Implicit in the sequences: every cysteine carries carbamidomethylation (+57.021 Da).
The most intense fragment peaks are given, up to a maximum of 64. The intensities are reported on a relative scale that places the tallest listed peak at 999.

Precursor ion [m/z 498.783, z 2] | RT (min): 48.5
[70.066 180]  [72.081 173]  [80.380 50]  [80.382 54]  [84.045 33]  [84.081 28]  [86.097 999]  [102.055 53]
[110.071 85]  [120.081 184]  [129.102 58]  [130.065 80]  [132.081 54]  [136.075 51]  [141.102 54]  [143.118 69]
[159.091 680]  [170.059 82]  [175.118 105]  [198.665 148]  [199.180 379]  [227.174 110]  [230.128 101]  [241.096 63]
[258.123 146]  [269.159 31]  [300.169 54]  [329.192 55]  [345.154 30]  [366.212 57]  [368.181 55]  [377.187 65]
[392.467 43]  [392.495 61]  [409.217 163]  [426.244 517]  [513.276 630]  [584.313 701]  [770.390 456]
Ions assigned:
y1+ +R: 175.118
y3+ +PG: 329.192
y4+ +P: 426.244
y5+ +S: 513.276
y6+ +A: 584.313
y7+ +W: 770.390
b2+ +LL: 227.174
y4-NH3+: 409.217
y7-NH3++: 377.187
a2+: 199.180
int(WA-CO): 230.128
int(WA): 258.123
int(LW): 300.169
int(WAS): 345.154
Imm-P: 70.066
Imm-L/I: 86.097
Imm-W: 159.091
Likeliest peptide: LLWASPPGR, probability 99%
Mods: none
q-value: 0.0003
Protein: Protein tyrosine phosphatase receptor type C-associated protein (PTPRCAP, Q1RMJ1)
Residues: 79-87
Protein's organism: Bos taurus
Order taken from the database: P7-G8

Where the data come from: The sample originates from Bos taurus. The sample: strain: TBL20 (BL20 infected with Theileria annulata Hissar); material: extracellular vesicles from culture supernatant; treatment: Theileria annulata infection; time: 12 hours conditioning; medium: RPMI with 20% EV-depleted fetal calf serum; extract: ultracentrifugation EV pellet, tryptic digest. The proteins had been digested by trypsin. For these measurements the instrument was Q Exactive.